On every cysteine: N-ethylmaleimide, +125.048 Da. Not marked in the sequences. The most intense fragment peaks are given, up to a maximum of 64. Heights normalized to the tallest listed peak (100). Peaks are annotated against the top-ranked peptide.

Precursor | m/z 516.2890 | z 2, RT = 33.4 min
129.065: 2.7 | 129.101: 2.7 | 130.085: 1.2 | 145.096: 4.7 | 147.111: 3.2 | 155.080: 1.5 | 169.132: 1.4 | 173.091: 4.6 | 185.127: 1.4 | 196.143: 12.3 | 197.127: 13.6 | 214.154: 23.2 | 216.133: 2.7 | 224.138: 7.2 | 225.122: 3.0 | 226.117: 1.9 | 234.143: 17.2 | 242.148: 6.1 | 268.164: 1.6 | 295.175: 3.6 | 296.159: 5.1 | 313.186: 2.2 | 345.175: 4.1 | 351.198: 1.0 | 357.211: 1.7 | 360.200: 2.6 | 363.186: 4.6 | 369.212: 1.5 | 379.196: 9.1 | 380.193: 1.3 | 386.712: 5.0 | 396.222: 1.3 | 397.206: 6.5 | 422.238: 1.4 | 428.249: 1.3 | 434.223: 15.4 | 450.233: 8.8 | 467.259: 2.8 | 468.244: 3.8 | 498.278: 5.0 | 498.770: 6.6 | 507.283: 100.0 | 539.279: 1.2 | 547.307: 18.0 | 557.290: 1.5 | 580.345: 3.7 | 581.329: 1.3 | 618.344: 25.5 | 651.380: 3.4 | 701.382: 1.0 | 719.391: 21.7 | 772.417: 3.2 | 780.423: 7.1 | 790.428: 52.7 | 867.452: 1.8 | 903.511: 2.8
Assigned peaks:
y1: 147.111
y2: 234.143
y3: 363.186
y4: 434.223
y5: 547.307
y6: 618.344
y7: 719.391
y7^2: 360.200
y8: 790.428
y9: 903.511
b2: 242.148
b3: 313.186
y1-H2O: 129.101
y1-NH3: 130.085
y2-H2O: 216.133
y3-H2O: 345.175
y7-H2O: 701.382
y7-H2O^2: 351.198
y8-H2O: 772.417
y8-H2O^2: 386.712
b2-H2O: 224.138
b2-NH3: 225.122
b3-H2O: 295.175
b3-NH3: 296.159
b4-H2O: 396.222
b4-NH3: 397.206
b5-H2O: 467.259
b5-NH3: 468.244
b6-H2O: 580.345
b6-NH3: 581.329
b7-H2O: 651.380
b8-H2O: 780.423
b9-H2O: 867.452
a2: 214.154
p-H2O^2: 507.283
int. AT-CO: 145.096
int. AT-H2O: 155.080
int. AT: 173.091
int. IA: 185.127
int. IATA: 357.211
Leading candidate: QIATALAESK
Confidence: 99%
Modified residues: none | Formula: C44H78N12O16 | Precursor error: -2.4 ppm | Bond coverage: 9 of 9 | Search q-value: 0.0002 | Measured neutral mass: 1030.563 Da | Order not shown by the fragments: none

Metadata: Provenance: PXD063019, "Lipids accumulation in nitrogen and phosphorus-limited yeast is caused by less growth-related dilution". Organisms in this study: Yarrowia lipolytica and Rhodotorula toruloides. Experimental condition: strain: IFO0880; material: cells; method: label-free data-dependent acquisition, Orbitrap Fusion Lumos. Digested with trypsin. MS2 fragmentation method: HCD.